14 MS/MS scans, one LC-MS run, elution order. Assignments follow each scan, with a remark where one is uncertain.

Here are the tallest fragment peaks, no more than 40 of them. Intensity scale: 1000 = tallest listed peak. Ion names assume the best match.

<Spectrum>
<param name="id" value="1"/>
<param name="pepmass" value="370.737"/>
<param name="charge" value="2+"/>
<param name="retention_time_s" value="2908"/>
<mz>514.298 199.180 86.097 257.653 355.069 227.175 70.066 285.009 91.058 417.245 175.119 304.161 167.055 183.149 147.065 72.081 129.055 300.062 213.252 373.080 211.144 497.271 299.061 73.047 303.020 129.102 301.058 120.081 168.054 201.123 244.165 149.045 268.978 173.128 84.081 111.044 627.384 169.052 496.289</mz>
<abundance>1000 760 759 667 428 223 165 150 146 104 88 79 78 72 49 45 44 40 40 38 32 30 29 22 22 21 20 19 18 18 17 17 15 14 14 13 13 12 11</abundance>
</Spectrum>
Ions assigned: y5 514.298, y5++ 257.653, y6 627.384, b2 227.175, y1-H2O 129.102, y5-NH3 497.271, a2 199.180, imm(P) 70.066, imm(K-NH3) 84.081, imm(L/I) 86.097
Best match: LIAPAQK
Estimated confidence: 50%
Runners-up: LIPAAQK (10%)
These differ by one swap of neighbours.

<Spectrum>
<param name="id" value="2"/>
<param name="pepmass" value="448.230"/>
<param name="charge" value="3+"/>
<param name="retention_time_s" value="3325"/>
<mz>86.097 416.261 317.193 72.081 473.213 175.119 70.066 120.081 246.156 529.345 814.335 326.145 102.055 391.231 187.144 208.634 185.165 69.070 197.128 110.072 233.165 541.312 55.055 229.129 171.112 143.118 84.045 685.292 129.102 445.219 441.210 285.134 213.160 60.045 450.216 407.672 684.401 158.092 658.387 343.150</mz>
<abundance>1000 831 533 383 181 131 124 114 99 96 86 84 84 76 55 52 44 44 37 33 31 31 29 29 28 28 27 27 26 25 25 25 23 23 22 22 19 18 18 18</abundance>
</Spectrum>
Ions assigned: y1 175.119, y2 246.156, y3 317.193, y4 416.261, y4++ 208.634, y5 529.345, y6 658.387, b3 326.145, b4 473.213, b6 685.292, b6++ 343.150, b7 814.335, b7++ 407.672, y1-NH3 158.092, y2-NH3 229.129, a1 60.045, a4 445.219, int VA-CO 143.118, int VA 171.112, int IV-CO 185.165, int IV 213.160, int HF 285.134, imm(P) 70.066, imm(V) 72.081, imm(E-H2O) 84.045, imm(L/I) 86.097, imm(E) 102.055, imm(H) 110.072, imm(F) 120.081
Best match: STHFPDEIVAAR
Estimated confidence: 99%
Runners-up: none

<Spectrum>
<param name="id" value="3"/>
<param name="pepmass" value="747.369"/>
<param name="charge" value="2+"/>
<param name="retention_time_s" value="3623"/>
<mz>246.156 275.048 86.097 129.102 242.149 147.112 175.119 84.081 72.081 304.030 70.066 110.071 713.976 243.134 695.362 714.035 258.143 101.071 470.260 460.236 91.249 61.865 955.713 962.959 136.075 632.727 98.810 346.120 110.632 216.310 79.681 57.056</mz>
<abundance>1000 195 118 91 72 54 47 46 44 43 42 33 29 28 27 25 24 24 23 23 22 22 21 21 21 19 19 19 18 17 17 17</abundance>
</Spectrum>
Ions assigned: y1 175.119, y2 246.156, b2 242.149, imm(P) 70.066, imm(L/I) 86.097, imm(Q) 101.071
Best match: LQPC(+57.02)RPSFFDAR
Estimated confidence: 90%
Runners-up: none

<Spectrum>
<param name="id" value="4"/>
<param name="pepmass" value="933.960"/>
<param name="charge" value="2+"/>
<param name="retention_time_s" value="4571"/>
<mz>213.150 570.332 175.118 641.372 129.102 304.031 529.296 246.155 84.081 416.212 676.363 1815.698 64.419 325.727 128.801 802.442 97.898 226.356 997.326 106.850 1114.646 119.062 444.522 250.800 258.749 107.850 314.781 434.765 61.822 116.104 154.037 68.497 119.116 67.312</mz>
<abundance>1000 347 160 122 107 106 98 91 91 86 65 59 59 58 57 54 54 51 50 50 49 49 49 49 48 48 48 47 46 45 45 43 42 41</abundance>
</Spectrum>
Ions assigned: y1 175.118, y2 246.155, y6 570.332, y7 641.372, b4 416.212, b5 529.296, b6 676.363, imm(K-NH3) 84.081
Best match: KGTELFC(+57.02)ENFAPAGVAR
Estimated confidence: 90%
Runners-up: none

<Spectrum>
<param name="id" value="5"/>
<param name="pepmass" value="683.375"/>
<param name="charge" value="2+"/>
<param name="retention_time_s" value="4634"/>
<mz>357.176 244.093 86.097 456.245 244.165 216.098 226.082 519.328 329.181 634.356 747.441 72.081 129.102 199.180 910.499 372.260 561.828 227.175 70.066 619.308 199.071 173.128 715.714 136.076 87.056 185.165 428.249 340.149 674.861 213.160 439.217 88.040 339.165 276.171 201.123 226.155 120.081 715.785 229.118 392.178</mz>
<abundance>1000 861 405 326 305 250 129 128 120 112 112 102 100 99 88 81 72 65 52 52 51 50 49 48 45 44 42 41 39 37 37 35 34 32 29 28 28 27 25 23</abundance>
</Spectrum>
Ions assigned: y2 244.165, y3 372.260, y4 519.328, y5 634.356, y6 747.441, y7 910.499, y9++ 561.828, b2 244.093, b3 357.176, b4 456.245, b5 619.308, y1-H2O 129.102, y2-H2O 226.155, b2-H2O 226.082, b3-H2O 339.165, b3-NH3 340.149, b4-NH3 439.217, a1 87.056, a2 216.098, a3 329.181, a4 428.249, precursor-NH3++ 674.861, int LV-CO 185.165, int LD-CO 201.123, int LV 213.160, int LD 229.118, int FK 276.171, int YLD 392.178, imm(P) 70.066, imm(V) 72.081, imm(L/I) 86.097, imm(D) 88.040, imm(F) 120.081, imm(Y) 136.076
Best match: NELVYLDFKPK
Estimated confidence: 99%
Runners-up: none

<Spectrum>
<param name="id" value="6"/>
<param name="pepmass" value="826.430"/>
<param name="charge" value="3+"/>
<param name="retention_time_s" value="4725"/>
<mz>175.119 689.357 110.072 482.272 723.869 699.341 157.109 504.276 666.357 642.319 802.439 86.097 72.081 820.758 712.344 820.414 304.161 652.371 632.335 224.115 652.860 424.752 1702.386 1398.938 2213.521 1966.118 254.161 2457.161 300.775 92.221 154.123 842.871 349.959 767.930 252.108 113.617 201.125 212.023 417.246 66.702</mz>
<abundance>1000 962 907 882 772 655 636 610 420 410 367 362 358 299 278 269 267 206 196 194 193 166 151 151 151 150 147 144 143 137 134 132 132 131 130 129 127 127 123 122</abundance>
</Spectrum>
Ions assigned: y1 175.119, y2 304.161, y3 417.246, y4 504.276, y5 632.335, y6 689.357, y7 802.439, y11++ 642.319, y12++ 699.341, b2 254.161, b4 482.272, b6 652.371, b12++ 666.357, b13++ 723.869, y1-H2O 157.109, b8-H2O++ 424.752, precursor-NH3+++ 820.758, int VT 201.125, int NH-CO 224.115, int NH 252.108, imm(V) 72.081, imm(L/I) 86.097, imm(H) 110.072
Best match: RPLDAVTLVDNHDTQIGQSLER
Estimated confidence: 99%
Runners-up: none

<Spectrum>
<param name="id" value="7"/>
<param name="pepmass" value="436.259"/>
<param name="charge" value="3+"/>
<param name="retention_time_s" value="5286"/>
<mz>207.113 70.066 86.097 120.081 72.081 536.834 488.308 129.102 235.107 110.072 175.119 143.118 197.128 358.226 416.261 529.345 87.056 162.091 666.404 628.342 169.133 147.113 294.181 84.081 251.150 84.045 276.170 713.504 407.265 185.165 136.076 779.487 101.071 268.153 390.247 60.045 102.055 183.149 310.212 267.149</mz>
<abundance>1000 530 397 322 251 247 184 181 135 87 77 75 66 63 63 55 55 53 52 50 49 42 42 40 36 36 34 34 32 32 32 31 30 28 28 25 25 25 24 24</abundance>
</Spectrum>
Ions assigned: y1 175.119, y3 416.261, y4 529.345, y5 666.404, y6 779.487, y6++ 390.247, y8++ 488.308, y9++ 536.834, y9+++ 358.226, b2 235.107, a1 60.045, a2 207.113, int PV-CO 169.133, int PV 197.128, int LH 251.150, int PPV 294.181, int PVL 310.212, int PPVL 407.265, imm(P) 70.066, imm(V) 72.081, imm(Q-NH3) 84.045, imm(L/I) 86.097, imm(Q) 101.071, imm(H) 110.072, imm(F) 120.081
Best match: SFPPVLHLQLR
Estimated confidence: 99%
Runners-up: none

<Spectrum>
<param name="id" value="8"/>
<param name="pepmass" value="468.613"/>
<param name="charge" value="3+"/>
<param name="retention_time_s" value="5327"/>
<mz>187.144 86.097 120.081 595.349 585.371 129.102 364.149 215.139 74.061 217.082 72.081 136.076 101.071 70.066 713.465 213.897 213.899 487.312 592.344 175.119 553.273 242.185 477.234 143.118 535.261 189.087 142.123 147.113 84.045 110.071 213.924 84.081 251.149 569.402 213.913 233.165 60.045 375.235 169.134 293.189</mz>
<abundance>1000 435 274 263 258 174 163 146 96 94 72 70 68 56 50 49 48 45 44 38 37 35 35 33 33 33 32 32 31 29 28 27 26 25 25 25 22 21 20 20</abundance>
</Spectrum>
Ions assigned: y1 175.119, y3 375.235, y5 585.371, y5++ 293.189, y6 713.465, y8++ 487.312, y10++ 595.349, b2 215.139, a1 74.061, a2 187.144, int SE-CO 189.087, int SE 217.082, int LK 242.185, int SEF 364.149, int ISEF 477.234, imm(S) 60.045, imm(P) 70.066, imm(V) 72.081, imm(E-H2O) 84.045, imm(K-NH3) 84.081, imm(L/I) 86.097, imm(F) 120.081
Best match: TISEFLKPLVTR
Estimated confidence: 99%
Runners-up: none

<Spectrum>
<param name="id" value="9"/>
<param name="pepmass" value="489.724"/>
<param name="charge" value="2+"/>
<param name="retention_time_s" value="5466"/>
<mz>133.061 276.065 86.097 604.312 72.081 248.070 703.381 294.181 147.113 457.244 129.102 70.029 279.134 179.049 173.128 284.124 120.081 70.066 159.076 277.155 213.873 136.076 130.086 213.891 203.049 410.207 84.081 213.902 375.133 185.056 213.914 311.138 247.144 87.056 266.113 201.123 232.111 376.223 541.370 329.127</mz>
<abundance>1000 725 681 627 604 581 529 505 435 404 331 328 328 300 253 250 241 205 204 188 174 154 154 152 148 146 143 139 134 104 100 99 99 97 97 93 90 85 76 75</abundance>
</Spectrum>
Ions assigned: y1 147.113, y2 294.181, y3 457.244, y4 604.312, y5 703.381, b2 276.065, b3 375.133, y1-H2O 129.102, y1-NH3 130.086, y2-NH3 277.155, a2 248.070, int VF 247.144, int FY 311.138, int VFY 410.207, imm(V) 72.081, imm(K-NH3) 84.081, imm(F) 120.081, imm(Y) 136.076
Best match: DC(+57.02)VFYFK
Estimated confidence: 99%
Runners-up: none

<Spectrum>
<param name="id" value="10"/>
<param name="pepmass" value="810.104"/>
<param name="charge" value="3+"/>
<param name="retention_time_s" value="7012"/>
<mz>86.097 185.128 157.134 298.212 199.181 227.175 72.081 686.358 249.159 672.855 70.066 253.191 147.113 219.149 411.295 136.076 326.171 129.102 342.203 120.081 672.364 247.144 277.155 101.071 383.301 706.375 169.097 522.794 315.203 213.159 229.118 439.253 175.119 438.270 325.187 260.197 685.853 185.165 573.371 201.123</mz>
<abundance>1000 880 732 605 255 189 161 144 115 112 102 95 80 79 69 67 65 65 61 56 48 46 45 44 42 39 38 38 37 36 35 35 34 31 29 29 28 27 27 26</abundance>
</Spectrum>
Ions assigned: y1 147.113, y3 315.203, y9++ 522.794, b2 185.128, b3 298.212, b4 411.295, y1-H2O 129.102, y2-NH3 201.123, a2 157.134, a4 383.301, int PA 169.097, int IL-CO 199.181, int IL 227.175, int LD 229.118, int YL-CO 249.159, int YL 277.155, int LLD 342.203, imm(P) 70.066, imm(V) 72.081, imm(L/I) 86.097, imm(Y) 136.076
Best match: AILLDDSSVVEEIPAEYLRPAK
Estimated confidence: 90%
Runners-up: none

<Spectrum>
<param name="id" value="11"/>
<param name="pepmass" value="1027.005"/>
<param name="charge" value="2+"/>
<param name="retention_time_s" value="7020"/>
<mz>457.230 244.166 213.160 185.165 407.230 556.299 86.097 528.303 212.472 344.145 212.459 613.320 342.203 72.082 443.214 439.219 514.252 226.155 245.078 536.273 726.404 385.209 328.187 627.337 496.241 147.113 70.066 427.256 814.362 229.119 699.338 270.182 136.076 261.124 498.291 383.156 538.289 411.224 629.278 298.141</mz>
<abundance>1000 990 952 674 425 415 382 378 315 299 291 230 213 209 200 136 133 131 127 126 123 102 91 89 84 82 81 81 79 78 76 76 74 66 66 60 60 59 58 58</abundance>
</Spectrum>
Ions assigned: y1 147.113, y2 244.166, y3 407.230, y4 536.273, y5 699.338, y6 814.362, b2 213.160, b3 342.203, b4 457.230, b5 556.299, b6 613.320, b7 726.404, y2-H2O 226.155, b4-H2O 439.219, b5-H2O 538.289, a2 185.165, a5 528.303, int VE 229.119, int ED 245.078, int YP 261.124, int VGL 270.182, int VED 344.145, int DVGL 385.209, int VEDV 443.214, imm(P) 70.066, imm(V) 72.082, imm(L/I) 86.097, imm(Y) 136.076
Best match: LVEDVGLDGLDIDYEYPK
Estimated confidence: 99%
Runners-up: none

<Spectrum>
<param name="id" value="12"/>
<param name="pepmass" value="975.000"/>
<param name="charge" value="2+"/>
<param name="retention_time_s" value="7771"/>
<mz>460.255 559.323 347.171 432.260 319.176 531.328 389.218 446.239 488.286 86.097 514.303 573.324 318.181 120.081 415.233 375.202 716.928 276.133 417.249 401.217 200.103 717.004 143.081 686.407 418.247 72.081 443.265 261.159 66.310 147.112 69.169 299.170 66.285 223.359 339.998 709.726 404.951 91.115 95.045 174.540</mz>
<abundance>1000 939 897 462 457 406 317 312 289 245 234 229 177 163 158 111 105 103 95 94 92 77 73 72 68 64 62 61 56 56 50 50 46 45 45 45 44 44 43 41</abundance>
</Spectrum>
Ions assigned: y1 147.112, y5 573.324, y6 686.407, b2 143.081, b3 200.103, b4 347.171, b5 460.255, b6 559.323, a4 319.176, a5 432.260, a6 531.328, int FI 261.159, int AGF 276.133, int GFI 318.181, int AGFI 389.218, int GFIV 417.249, imm(V) 72.081, imm(L/I) 86.097, imm(F) 120.081
Best match: AAGFIVPDTFEDLPDTLK
Estimated confidence: 90%
Runners-up: none

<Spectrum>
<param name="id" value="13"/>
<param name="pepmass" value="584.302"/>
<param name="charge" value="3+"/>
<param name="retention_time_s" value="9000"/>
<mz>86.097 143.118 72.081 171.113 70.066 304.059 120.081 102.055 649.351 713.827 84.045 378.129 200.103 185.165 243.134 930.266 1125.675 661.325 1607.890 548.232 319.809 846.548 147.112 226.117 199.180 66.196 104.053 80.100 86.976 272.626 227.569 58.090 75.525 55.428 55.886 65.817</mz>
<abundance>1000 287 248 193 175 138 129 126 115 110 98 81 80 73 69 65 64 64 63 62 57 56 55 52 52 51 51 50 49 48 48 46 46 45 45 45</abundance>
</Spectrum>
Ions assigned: y1 147.112, y5 649.351, b2 171.113, b5 548.232, b6 661.325, a2 143.118, int AQ 200.103, int LE 243.134, int DDF 378.129, imm(P) 70.066, imm(V) 72.081, imm(E-H2O) 84.045, imm(L/I) 86.097, imm(E) 102.055, imm(F) 120.081
Best match: AVDDFIAQLEPYLEK
Estimated confidence: 90%
Runners-up: none

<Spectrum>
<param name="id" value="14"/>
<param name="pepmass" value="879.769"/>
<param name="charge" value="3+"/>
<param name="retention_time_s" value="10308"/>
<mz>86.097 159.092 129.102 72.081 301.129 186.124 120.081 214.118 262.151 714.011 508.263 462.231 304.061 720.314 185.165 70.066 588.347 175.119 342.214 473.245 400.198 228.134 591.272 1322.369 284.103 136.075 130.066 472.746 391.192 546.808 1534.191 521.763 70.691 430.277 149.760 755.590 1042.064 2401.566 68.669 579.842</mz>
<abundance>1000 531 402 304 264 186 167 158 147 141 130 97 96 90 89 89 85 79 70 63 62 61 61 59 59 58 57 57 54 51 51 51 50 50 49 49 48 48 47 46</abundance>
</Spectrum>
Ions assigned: y1 175.119, y2 262.151, y3 391.192, y4 462.231, y5 591.272, y6 720.314, b2 214.118, b3 342.214, b8++ 472.746, b9++ 508.263, a2 186.124, int LN 228.134, int WN 301.129, int WNV 400.198, imm(P) 70.066, imm(V) 72.081, imm(L/I) 86.097, imm(Y) 136.075, imm(W) 159.092, b8++ M+1 473.245
Best match: NVKPDYLNAIWNVINYEEAESR
Estimated confidence: 90%
Runners-up: none

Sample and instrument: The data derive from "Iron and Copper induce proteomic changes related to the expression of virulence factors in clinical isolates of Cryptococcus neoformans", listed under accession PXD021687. The sample originates from Cryptococcus neoformans VNI. The study asks how combined iron and copper exposure changes the cytoplasmic proteome of two clinical isolates of Cryptococcus neoformans var. grubii VNI with high and low pathogenicity. Each isolate was grown in minimal medium with or without 50 µM iron plus 500 µM copper, in four biological replicates, and the conditions were compared by label-free quantitative proteomics. Sample conditions: strain: clinical isolate 2807 (VNI); material: cytoplasmic protein extract of yeast cells; medium: minimal medium. Proteins were cut into peptides with trypsin. Instrument of acquisition: Q Exactive HF.